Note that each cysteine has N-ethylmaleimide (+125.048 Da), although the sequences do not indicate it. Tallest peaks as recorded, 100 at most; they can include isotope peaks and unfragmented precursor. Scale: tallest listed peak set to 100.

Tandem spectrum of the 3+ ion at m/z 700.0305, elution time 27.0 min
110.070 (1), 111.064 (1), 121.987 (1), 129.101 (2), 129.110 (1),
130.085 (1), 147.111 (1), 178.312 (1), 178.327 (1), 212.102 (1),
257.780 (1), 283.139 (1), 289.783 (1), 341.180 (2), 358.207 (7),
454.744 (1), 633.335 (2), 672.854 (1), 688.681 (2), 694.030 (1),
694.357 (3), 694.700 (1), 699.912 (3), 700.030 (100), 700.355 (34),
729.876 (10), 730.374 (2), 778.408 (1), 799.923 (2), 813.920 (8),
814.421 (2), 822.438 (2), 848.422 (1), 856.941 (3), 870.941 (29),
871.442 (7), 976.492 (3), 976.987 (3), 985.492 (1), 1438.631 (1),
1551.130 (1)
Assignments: 147.111 y1, 358.207 y3, 633.335 y17^3, 672.854 b12^2, 729.876 b13^2, 778.408 b14^2, 813.920 b15^2, 870.941 b16^2, 976.492 b18^2, 129.101 y1-H2O, 130.085 y1-NH3, 341.180 y3-NH3, 694.030 precursor-H2O^3, 694.357 precursor-NH3^3, 700.030 precursor^3, 212.102 internal NP, 283.139 internal ANP, 730.374 b13^2+i, 814.421 b15^2+i, 871.442 b16^2+i, 976.987 b18^2+i
Top hit: AESYRRPTQLAANPANPNK
Match probability: 90%
Other possibilities: -
Theoretical neutral mass: 2097.0715 Da
Error: -0.9 ppm
Matched intensity: 77%
From protein: RNA polymerase Rpc34 subunit-domain containing protein (FGENESH: predicted gene_3.663, A0A0K3CGR5)
Position in protein: 491-509
Neutral mass: 2097.070 Da
Residues the ladder does not order: A1-E2, S3-A12, P17-N18

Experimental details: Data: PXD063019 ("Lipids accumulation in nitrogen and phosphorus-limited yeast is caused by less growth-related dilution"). The study's record names Yarrowia lipolytica and Rhodotorula toruloides. The sample: strain: IFO0880; material: cells; method: label-free data-dependent acquisition, Orbitrap Fusion Lumos. The peptides result from digestion with trypsin. The experiment used HCD for fragmentation.